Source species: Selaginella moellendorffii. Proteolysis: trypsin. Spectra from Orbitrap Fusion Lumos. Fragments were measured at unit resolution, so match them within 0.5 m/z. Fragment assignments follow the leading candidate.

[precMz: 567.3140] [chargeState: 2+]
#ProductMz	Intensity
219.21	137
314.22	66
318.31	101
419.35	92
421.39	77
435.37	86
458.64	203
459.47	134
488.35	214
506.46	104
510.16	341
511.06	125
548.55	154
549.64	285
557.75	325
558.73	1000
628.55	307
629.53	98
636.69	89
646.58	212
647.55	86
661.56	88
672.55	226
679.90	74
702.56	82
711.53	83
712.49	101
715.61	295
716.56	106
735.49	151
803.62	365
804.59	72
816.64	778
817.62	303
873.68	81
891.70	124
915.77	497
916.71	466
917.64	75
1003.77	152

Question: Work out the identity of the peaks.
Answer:
219.21 b2+
318.31 b3+
419.35 b4+
458.64 y9++
488.35 b5-H2O+
506.46 b5+
558.73 p-H2O++
628.55 y6+
629.53 y6+ isotope
715.61 y7+
716.56 y7+ isotope
816.64 y8+
817.62 y8+ isotope
915.77 y9+

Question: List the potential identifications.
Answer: FAVTSPELAAK
P(correct): 0.98
Other candidates: none found

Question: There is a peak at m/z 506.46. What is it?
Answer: The identity of the m/z 506.46 peak is b5+: the first 5 residues (FAVTS), charge 1+.

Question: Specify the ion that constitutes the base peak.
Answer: The identity of the m/z 558.73 peak is p-H2O++: the whole peptide after loss of water.

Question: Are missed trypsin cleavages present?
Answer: Missed sites: 0.